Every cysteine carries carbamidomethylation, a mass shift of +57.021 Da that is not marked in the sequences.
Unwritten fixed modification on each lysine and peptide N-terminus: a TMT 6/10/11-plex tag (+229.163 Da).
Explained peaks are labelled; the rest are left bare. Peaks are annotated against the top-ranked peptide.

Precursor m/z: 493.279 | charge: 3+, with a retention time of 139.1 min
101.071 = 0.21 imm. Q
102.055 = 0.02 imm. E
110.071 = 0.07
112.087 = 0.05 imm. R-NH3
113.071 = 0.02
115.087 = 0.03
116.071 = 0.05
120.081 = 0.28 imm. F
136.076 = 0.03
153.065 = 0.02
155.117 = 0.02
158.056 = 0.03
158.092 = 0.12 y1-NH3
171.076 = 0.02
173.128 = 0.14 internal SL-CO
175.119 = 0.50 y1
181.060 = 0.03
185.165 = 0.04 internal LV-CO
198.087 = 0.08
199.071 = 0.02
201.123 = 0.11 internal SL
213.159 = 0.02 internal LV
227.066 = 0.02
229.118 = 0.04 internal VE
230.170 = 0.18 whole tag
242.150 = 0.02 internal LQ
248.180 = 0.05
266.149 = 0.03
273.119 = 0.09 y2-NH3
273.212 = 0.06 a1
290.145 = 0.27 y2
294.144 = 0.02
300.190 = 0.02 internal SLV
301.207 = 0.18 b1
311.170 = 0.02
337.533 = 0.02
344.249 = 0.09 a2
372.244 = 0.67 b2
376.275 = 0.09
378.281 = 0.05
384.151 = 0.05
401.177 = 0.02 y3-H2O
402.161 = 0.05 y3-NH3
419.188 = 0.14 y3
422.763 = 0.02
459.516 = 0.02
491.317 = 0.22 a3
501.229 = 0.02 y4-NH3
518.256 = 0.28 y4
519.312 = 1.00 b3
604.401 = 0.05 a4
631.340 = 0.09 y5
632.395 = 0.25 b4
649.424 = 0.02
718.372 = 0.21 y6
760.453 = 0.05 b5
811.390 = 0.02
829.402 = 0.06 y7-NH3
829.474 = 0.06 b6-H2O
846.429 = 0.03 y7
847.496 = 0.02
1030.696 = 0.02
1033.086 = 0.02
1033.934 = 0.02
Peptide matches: {"AAFLQSLVEDR": "confident"}
Mods: only the fixed ones; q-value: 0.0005; From protein: Protein transport protein Sec24A (Sec24a, Q3U2P1); Residues: 1060-1070; Precursor neutral mass: 1476.815 Da

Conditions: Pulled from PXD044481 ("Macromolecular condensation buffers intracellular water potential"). Source organism: Mus musculus. Sample details: material: primary lung fibroblasts; tmt channels: control, hypoosmotic, hyperosmotic, low temperature, high temperature (duplicates) mixed in one run. Protease: trypsin. Instrument and fragmentation method: Q Exactive, HCD.